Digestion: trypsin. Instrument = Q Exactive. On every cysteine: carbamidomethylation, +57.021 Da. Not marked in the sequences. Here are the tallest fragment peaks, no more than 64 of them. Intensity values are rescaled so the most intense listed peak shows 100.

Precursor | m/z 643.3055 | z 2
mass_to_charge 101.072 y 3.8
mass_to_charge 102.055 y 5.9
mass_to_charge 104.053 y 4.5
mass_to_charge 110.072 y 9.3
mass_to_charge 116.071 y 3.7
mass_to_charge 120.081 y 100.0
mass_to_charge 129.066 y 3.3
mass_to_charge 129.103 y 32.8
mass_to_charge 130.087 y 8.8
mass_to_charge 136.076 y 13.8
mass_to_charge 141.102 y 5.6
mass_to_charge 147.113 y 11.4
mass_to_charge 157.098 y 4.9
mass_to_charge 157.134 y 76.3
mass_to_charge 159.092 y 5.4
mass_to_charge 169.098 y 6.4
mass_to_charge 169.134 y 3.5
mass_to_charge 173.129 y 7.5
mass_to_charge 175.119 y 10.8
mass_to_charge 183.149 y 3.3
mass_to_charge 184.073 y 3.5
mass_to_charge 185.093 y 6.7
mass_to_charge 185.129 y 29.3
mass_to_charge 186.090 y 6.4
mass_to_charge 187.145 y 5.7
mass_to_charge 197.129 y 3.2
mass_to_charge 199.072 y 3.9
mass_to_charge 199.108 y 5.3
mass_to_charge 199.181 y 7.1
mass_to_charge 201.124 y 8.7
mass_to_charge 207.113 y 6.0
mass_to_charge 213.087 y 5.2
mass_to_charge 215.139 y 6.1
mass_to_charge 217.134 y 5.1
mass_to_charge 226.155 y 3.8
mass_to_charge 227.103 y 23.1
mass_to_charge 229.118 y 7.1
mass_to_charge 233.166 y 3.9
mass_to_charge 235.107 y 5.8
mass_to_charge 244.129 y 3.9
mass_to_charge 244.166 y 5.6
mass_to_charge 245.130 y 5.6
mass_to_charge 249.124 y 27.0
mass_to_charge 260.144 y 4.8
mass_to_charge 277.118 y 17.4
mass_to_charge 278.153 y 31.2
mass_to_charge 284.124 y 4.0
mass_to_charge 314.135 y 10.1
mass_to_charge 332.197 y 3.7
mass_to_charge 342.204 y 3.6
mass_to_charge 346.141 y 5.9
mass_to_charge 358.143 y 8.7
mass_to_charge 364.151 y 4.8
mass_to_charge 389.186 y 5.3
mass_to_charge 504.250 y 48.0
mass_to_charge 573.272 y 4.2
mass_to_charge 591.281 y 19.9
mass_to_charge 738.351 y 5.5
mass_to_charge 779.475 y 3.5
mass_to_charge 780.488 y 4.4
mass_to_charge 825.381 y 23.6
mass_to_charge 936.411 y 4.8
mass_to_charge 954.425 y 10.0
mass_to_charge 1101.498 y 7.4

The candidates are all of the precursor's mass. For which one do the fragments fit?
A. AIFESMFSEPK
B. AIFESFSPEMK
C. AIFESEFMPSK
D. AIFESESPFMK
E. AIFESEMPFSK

Choose B, AIFESFSPEMK.

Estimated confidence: high, 90%
Ion assignments: immonium E (102.055) | immonium M (104.053) | immonium F (120.081) | y1-H2O (129.103) | y1-NH3 (130.087) | y1 (147.113) | SP-CO internal (157.098) | a2 (157.134) | SP internal (185.093) | b2 (185.129) | PE-CO internal (199.108) | SF-CO internal (207.113) | PE internal (227.103) | SF internal (235.107) | FE-CO internal (249.124) | y2-H2O (260.144) | FE internal (277.118) | y2 (278.153) | SPE internal (314.135) | b3 (332.197) | FES-H2O internal (346.141) | PEM internal (358.143) | FES internal (364.151) | y3-H2O (389.186) | y4 (504.250) | y5-H2O (573.272) | y5 (591.281) | y6 (738.351) | y7 (825.381) | y8-H2O (936.411) | y8 (954.425) | y9 (1101.498)